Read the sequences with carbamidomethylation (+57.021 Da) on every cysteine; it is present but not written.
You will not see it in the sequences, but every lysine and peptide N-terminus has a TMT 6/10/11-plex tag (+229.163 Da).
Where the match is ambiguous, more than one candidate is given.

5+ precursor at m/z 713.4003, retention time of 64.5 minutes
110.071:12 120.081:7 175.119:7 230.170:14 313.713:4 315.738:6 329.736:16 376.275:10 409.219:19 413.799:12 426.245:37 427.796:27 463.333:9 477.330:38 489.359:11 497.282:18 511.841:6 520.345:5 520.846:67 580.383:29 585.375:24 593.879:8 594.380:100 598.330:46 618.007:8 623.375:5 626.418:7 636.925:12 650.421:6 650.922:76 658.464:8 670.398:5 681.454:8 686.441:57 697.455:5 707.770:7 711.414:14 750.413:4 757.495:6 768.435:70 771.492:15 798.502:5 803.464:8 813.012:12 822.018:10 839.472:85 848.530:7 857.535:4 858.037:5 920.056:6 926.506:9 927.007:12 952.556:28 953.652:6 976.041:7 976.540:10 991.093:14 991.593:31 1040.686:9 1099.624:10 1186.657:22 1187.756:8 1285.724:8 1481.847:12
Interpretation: WLLQHTEYRPQVAVICGSGLGGLTAHLK (90%)
Formula: C156[13C]8H262N42[15N]2O42S | Error: +0.1 ppm | Matched intensity: 11% | Cleavages seen: 9 of 27 | Order not fixed by the main ion series: W1-A13, G17-L23
What each peak is: 110.071 is immonium H, 230.170 is tag ion, 313.713 is y3++, 376.275 is y1+, 489.359 is y2+, 618.007 is b13+++, 626.418 is y3+, 670.398 is y12++, 697.455 is y4+, 750.413 is y13++, 798.502 is y5+, 926.506 is b13++, 927.007 is b13++ M+1, 976.041 is b14++, 976.540 is b14++ M+1

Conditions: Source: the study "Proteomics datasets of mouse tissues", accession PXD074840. Taxon: Mus musculus. The sample: strain: C57BL/6N; sex: male and female mixed in TMT set. enzyme=trypsin. MS2 spectra: HCD, acquired on Orbitrap Exploris 240.